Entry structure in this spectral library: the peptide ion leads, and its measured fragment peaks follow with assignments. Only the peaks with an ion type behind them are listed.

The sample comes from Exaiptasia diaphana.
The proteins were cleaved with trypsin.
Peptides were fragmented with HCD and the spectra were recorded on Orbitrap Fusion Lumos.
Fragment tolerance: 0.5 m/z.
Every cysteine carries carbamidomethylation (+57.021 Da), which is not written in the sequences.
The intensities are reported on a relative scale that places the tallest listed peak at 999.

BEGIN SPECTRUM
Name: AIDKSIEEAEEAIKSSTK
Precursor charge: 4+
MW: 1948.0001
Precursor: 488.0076
mass/charge,rel_int,assignment
129.18,976,y1-18
147.14,402,y1
157.11,999,a2
185.21,385,b2
258.17,244,b5^2
422.30,325,y4
432.37,225,y8^2
479.44,357,b9^2
497.02,301,y9^2
532.44,411,y10^2
550.46,407,y5
589.13,479,y16^3
608.57,448,b11^2
661.49,231,y12^2
663.47,257,y6
734.38,263,y7
761.59,535,y14^2
863.53,583,y8
END SPECTRUM
Confidence: very high

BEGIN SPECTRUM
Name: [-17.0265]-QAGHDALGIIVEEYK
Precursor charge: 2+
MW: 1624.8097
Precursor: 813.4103
mass/charge,rel_int,assignment
129.17,879,y1-18
136.11,999,immonium Y
147.13,442,y1
183.16,439,b2
310.27,454,y2
349.17,335,a4
377.23,311,b4
492.26,524,b5
563.27,576,b6
568.18,325,y10^2 or y4
676.43,533,b7
733.43,487,b8
780.58,390,y6
804.57,404,precursor-18^2
818.48,311,a9
846.51,451,b9
893.56,338,y7
950.55,463,y8
959.48,382,b10
1134.64,387,y10
END SPECTRUM
Confidence: very high

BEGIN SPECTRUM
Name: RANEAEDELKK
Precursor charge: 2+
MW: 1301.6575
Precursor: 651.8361
mass/charge,rel_int,assignment
129.10,999,a1
147.18,234,y1
257.21,69,y2-18
275.23,247,y2
388.33,110,y3
471.34,73,b4
499.46,45,y4-18
517.43,115,y4
518.38,43,y4 13C
542.43,52,b5
632.35,51,y5
643.14,505,precursor-18^2
671.38,98,b6
672.43,44,b6 13C
786.43,426,b7
787.42,158,b7 13C
887.44,86,a8
898.45,56,b8-17
915.45,745,b8
916.45,319,b8 13C
1000.53,240,a9
1011.57,50,b9-17
1028.61,843,b9
1029.58,409,b9 13C
1156.64,249,b10
1157.63,161,b10 13C
END SPECTRUM
Confidence: very high

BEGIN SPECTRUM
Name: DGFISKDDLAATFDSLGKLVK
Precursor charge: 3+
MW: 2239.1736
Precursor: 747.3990
mass/charge,rel_int,assignment
120.14,999,immonium F
129.16,337,y1-18
130.13,338,y1-17
147.08,258,y1
173.16,192,b2
320.13,178,b3
496.34,219,b9^2
502.31,207,b5-18
520.29,196,b5
544.41,227,y5
630.43,207,b6-18
690.36,174,y19^3
709.39,183,y20^3
741.60,260,precursor-18^3
744.56,205,y7
792.50,199,b15^2
859.55,343,y8
860.64,228,y8 13C
878.52,230,b8
904.76,255,y17^2
991.59,252,b9
1006.68,313,y9
1007.58,215,y9 13C
1107.73,188,y10
END SPECTRUM
Confidence: very high